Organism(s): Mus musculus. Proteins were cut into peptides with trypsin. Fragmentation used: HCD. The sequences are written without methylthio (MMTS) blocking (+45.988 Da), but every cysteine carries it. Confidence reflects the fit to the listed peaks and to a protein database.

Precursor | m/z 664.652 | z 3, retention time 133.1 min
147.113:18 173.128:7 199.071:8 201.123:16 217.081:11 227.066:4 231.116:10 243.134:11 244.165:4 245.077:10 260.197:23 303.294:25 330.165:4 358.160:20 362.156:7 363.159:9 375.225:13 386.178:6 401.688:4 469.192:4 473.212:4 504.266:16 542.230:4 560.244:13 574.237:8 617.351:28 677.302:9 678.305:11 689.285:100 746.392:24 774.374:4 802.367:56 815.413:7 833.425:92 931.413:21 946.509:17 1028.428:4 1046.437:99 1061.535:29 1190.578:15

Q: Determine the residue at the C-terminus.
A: Lysine, symbol K.

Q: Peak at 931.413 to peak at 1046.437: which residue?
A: Observed 115.024, residue mass 115.027, matched to aspartate (D).

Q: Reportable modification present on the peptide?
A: Modifications to report: none.

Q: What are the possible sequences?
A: RNDSSELEDLSELEDLK (99%)

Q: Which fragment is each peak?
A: 147.113 y1, 173.128 internal LS-CO, 199.071 internal SE-H2O, 201.123 internal LS, 217.081 internal SE, 227.066 internal ED-H2O, 243.134 internal EL, 245.077 internal ED, 260.197 y2, 330.165 internal SEL, 358.160 internal LED, 375.225 y3, 386.178 b3, 401.688 b7++, 473.212 b4, 504.266 y4, 542.230 b5-H2O, 560.244 b5, 617.351 y5, 689.285 b6, 746.392 y6, 774.374 a7, 802.367 b7, 815.413 y7-H2O, 833.425 y7, 931.413 b8, 946.509 y8, 1028.428 b9-H2O, 1046.437 b9, 1061.535 y9, 1190.578 y10

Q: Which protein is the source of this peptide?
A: SWI/SNF-related matrix-associated actin-dependent regulator of chromatin subfamily A containing DEAD/H box 1 (Smarcad1, Q04692), residues 141 to 157.

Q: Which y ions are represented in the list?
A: y1, y2, y3, y4, y5, y6, y7, y8, y9 and y10.

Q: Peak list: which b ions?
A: b3, b4, b5, b6, b7, b8 and b9.